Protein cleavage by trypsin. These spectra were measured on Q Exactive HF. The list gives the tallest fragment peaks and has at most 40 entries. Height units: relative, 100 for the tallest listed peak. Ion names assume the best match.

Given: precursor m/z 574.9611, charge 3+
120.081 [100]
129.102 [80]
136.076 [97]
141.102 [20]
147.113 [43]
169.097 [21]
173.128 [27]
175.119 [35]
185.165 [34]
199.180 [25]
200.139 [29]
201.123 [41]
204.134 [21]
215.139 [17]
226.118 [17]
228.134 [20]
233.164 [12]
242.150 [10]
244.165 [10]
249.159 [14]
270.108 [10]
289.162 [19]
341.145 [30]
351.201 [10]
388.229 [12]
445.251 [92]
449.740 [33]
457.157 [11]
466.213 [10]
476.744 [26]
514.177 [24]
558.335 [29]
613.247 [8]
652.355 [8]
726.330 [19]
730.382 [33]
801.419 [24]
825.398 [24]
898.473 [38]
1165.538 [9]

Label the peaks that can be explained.
175.12 is y(1) +R, 289.16 is y(3) +GG, 388.23 is y(4) +V, 445.25 is y(5) +G, 558.34 is y(6) +I, 730.38 is y(8) +GD, 801.42 is y(9) +A, 898.47 is y(10) +P, 449.74 is y(10)(2+), 726.33 is b(7), 825.40 is b(8) +V, 1165.54 is b(12), 185.17 is a(2), 226.12 is int. PAG, 270.11 is int. GPD, 341.15 is int. PAGD, 457.16 is int. PDED

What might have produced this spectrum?
VIGPDEDVPAGDIGVGGR, probability 0.99

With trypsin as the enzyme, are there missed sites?
Zero.

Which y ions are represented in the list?
y1, y3, y4, y5, y6, y8, y9 and y10.